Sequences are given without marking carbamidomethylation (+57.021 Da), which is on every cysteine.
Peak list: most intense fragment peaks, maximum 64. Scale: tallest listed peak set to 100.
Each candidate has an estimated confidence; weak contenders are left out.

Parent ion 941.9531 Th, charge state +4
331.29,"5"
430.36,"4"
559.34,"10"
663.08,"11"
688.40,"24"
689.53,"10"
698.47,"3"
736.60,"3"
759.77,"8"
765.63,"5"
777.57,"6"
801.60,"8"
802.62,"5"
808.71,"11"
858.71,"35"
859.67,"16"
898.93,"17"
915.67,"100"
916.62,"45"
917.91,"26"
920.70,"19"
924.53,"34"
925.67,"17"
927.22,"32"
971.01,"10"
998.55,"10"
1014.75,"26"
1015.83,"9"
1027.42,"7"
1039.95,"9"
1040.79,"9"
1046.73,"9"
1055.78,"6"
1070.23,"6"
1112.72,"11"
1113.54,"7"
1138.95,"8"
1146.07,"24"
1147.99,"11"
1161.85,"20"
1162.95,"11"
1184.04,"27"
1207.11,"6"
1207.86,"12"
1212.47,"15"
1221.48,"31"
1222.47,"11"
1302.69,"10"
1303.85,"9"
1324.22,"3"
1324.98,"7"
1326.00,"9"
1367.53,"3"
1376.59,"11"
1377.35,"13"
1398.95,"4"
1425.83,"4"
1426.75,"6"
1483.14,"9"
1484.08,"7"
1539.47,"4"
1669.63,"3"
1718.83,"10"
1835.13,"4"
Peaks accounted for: 331.29 = y3; 430.36 = y4; 559.34 = y5; 688.40 = y6; 801.60 = y7; 858.71 = y8; 915.67 = y9; 1014.75 = y10; 1324.98 = y12; 663.08 = y12^2; 736.60 = y13^2; 777.57 = b7; 1046.73 = b10; 927.22 = b17^2; 1147.99 = b21^2; 1221.48 = b22^2; 1376.59 = b24^2; 1425.83 = b25^2; 1483.14 = b27^2; 1539.47 = b28^2; 1835.13 = b17-H2O; 1212.47 = b22-H2O^2; 1039.95 = y28^3 or b19^2; 1161.85 = y11 or b11; 1302.69 = b23^2 or y23^2; 689.53 = y6 iso1; 859.67 = y8 iso1; 916.62 = y9 iso1; 1015.83 = y10 iso1
ID: EGVESFQGVLDGKYDDLPEQSFYM[Oxidation]VGGIEEVIAK [99%]
Modifications: oxidation on M24; Elemental formula: C168H254N38O58S; Calculated mass: 3763.7815 Da; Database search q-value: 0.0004; Order not shown by the fragments: E1-Q7, G8-L10, D11-L17, P18-S21, Y23-M24, I32-K34

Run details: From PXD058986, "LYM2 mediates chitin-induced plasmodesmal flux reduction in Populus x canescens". The sample derives from Populus tremula x Populus alba. Conditions of this sample: strain: INRA 717-1B4; material: leaf; extract: chitin bead affinity pull-down, SDS-PAGE gel slice in-gel tryptic digest. The enzyme used for digestion was trypsin. The peptides were measured on LTQ Orbitrap Velos. Fragment tolerance: 0.5 m/z.